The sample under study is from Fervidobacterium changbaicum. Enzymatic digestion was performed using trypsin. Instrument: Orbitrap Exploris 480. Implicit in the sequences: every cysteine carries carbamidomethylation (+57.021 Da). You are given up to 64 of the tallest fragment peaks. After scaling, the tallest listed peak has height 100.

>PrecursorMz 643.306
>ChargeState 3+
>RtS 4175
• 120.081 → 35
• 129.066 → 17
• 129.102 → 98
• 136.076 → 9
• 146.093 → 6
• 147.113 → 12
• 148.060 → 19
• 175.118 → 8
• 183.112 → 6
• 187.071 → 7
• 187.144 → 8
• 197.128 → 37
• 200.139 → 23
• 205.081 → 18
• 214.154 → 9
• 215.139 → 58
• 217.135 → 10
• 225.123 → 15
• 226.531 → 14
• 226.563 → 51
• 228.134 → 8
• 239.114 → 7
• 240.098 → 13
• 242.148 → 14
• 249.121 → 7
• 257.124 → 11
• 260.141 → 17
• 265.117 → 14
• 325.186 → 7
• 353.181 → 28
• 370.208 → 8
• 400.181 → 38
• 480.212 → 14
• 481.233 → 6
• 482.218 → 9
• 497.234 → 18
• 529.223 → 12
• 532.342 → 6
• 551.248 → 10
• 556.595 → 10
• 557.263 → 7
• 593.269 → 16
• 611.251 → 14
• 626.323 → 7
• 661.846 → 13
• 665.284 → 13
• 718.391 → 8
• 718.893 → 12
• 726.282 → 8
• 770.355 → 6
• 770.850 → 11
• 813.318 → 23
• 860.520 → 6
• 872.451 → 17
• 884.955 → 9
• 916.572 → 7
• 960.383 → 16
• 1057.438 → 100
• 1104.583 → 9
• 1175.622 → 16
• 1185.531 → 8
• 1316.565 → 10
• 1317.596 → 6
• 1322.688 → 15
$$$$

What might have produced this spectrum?
EIQQIMKPFSDECFR
Conf.: 99%

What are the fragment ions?
175.118 y(1)
482.218 y(3)
611.251 y(4)
726.282 y(5)
813.318 y(6)
960.383 y(7)
1057.438 y(8)
529.223 y(8)++
1185.531 y(9)
593.269 y(9)++
1316.565 y(10)
770.355 y(12)-H2O++
770.850 y(12)-NH3++
225.123 b(2)-H2O
353.181 b(3)-H2O
481.233 b(4)-H2O
215.139 a(2)
370.208 internal-IQQ
120.081 imm(F)

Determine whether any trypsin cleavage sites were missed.
No, none.

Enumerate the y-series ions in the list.
y1, y3, y4, y5, y6, y7, y8, y9 and y10.

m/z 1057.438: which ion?
Ion y(8) is the peak at m/z 1057.438: the last 8 residues (PFSDECFR), charge 1+.

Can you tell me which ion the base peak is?
It is y(8) at m/z 1057.438: the last 8 residues (PFSDECFR), charge 1+.